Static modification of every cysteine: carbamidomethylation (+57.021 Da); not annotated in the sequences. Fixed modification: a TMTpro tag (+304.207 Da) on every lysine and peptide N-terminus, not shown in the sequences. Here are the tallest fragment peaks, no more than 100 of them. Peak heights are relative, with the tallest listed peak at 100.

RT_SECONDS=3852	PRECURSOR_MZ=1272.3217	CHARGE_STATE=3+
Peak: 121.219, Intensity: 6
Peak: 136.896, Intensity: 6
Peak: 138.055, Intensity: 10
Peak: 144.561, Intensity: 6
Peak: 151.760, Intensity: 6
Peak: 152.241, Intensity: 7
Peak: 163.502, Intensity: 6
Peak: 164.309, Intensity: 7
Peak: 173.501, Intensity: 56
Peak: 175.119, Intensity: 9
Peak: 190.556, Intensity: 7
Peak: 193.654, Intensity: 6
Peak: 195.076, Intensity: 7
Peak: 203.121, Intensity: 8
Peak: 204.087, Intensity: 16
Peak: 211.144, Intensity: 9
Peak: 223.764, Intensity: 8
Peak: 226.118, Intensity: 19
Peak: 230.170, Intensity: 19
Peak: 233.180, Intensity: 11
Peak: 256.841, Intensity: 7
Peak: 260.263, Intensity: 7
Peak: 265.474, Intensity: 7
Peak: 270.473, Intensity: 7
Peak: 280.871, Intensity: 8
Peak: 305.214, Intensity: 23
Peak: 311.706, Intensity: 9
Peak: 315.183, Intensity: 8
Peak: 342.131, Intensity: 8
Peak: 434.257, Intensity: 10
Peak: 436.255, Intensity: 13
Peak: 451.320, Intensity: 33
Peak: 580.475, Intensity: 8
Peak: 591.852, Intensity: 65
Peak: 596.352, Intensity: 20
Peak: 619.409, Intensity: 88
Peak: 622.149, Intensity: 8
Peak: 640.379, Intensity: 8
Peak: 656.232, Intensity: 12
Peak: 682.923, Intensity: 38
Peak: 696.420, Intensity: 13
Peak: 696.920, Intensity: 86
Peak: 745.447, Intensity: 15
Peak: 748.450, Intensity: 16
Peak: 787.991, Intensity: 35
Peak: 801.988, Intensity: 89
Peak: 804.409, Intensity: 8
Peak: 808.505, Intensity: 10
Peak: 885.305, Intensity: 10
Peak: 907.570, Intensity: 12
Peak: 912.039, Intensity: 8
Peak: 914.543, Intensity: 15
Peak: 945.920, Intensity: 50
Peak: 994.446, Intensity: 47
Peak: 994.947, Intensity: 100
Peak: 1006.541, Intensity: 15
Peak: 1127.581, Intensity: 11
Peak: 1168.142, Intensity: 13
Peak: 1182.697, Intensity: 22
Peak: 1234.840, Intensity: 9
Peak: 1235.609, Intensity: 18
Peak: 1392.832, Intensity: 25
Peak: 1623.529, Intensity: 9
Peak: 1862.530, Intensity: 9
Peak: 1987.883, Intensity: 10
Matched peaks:
y1 +K 451.320
y3 +PA 619.409
y4 +E 748.450
y6 +EE 1006.541
y8 +ND 1235.609
y14^2+ 945.920
y15 +P 1987.883
y15^2+ 994.446
b1 +E 434.257
b5 1182.697
b5^2+ 591.852
b6^2+ +P 640.379
b7 +I 1392.832
b7^2+ 696.920
b8^2+ +P 745.447
b9^2+ +L 801.988
b11^2+ +PQ 914.543
PI internal 211.144
PQ internal 226.118
PLPQ internal 436.255
PPCEGD internal 656.232
tag ion 305.214
y15^2+ 13C 994.947
Interpretation: EQSTKPIPLPQPPPCEGDNDEEEPAK
P(correct): 0.99
Could also be: nothing close
Modified residues: only the fixed ones; Precursor error: -3.1 ppm; Protein match: Rho guanine nucleotide exchange factor 12 (Arhgef12, Q5BMA6); Residues: 1136-1161; Stretches of unproven order: Q2-K5, P10-Q11, P13-D18, N19-D20, P24-A25

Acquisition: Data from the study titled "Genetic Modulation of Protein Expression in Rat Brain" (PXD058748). Sample origin: Rattus norvegicus. Sample conditions: material: whole brain. The peptides result from digestion with trypsin. Peptides were fragmented with HCD and the spectra were recorded on Orbitrap Fusion.